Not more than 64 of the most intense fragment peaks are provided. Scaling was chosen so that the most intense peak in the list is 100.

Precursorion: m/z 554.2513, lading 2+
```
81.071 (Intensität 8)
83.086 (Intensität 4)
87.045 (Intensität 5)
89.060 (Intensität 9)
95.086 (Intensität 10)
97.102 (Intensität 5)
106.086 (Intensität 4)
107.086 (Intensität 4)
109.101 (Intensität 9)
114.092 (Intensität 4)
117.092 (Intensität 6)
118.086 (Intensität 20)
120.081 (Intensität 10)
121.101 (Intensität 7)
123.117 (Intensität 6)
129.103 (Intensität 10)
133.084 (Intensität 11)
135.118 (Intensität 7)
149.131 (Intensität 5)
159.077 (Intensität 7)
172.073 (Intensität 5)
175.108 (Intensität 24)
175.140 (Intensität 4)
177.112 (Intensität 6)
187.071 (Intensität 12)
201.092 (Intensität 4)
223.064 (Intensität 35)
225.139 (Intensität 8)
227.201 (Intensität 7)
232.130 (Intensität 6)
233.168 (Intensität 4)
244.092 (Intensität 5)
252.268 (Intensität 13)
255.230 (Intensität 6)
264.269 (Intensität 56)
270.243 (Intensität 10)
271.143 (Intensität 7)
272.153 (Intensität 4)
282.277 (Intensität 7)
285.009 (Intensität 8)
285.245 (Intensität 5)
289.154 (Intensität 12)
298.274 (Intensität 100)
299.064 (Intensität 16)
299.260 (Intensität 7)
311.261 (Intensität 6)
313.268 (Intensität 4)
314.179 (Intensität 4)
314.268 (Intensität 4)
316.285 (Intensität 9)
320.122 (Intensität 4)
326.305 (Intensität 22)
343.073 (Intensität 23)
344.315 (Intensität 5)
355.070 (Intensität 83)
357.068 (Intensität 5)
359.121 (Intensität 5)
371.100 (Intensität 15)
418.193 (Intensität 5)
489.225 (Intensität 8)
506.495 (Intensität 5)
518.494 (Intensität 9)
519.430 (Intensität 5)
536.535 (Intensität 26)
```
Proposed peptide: GEGDFLAEGGGV, probability 90%
Monoisotopic mass: 1106.4880 Da
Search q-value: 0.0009
Source protein: Fibrinogen alpha chain (FGA, P02671)
Protein's organism: Homo sapiens
Measured neutral mass: 1106.488 Da
Stretches of unproven order: G1-E2, F5-L6
Peak annotations: 175.108 y2, 118.086 y1, 187.071 b2, 289.154 y4, 120.081 immonium F, 489.225 y6, 159.077 a2, 271.143 y4-H2O, 232.130 y3, 359.121 b4, 244.092 b3, 418.193 y5

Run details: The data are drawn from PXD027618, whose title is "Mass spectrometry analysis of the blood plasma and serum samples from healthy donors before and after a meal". The origin of the sample is Homo sapiens. Sample details: material: blood serum; clinical group: healthy; extract: endogenous peptides (below 10 kDa ultrafiltrate, C18 desalted). The peptides were measured without protease digestion. Instrument used: Q Exactive HF.